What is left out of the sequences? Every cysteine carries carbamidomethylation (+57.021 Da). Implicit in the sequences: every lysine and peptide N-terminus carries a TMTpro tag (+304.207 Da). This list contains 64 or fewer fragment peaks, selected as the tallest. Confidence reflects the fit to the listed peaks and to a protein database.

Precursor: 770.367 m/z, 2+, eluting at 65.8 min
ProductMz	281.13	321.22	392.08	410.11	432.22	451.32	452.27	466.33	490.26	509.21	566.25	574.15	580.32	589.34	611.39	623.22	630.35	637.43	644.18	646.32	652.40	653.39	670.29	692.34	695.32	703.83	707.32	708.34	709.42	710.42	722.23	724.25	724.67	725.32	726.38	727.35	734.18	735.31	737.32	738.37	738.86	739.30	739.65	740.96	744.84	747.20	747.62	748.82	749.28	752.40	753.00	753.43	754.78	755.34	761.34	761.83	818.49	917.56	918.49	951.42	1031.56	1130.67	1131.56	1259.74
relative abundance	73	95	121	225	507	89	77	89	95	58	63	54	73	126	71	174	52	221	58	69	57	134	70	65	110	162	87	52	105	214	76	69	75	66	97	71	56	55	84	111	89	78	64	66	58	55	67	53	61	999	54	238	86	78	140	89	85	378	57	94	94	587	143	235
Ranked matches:
  GQVGGDVNVEM(+15.99)D | 99%
Modified residues: oxidation on M11; Theoretical neutral mass: 1538.7207 Da; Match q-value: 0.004; Source protein: Keratin, type I cytoskeletal 14 (KRT14, P02533); Position in protein: 262-273; Residues the ladder does not order: G1-Q2, G5-D6, M11-D12
Labelled peaks:
| m/z | ion |
|---|---|
| 281.13 | y2 |
| 410.11 | y3 |
| 509.21 | y4 |
| 623.22 | y5 |
| 722.23 | y6 |
| 951.42 | y9 |
| 490.26 | b2 |
| 589.34 | b3 |
| 646.32 | b4 |
| 818.49 | b6 |
| 917.56 | b7 |
| 1031.56 | b8 |
| 1130.67 | b9 |
| 1259.74 | b10 |
| 392.08 | y3-H2O |
| 761.34 | p-H2O^2+ |
| 918.49 | b7 isotope |
| 1131.56 | b9 isotope |

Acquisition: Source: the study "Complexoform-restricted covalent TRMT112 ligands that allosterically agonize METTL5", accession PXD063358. The sample derives from Homo sapiens. Chemical proteomic (activity-based protein profiling) study of bicyclopyrrolidine acrylamide stereoprobes to find proteins they engage stereoselectively in human cancer cells, leading to a TRMT112 ligand that acts only in the METTL5 complex. These runs are fractions of one TMT multiplex from protein-directed ABPP in Ramos cells pretreated with non-alkyne competitors or DMSO and then with stereomatched alkyne probes. Sample conditions: strain: Ramos; material: cells; extract: streptavidin enrichment of probe-labelled proteins (protein-directed ABPP); method: TMT multiplex, MS3, Orbitrap; multiplexed conditions: DMSO or competitors FWG-1A, FWG-1B, FWG-2A, FWG-2B (50 µM, 3 h) followed by alkyne probes FWG-3A, FWG-3B, FWG-4A, FWG-4B (10 µM, 1 h); fraction: 02. Enzyme: trypsin. Precursor fragmentation: CID. Fragment m/z values are accurate only to about 0.5.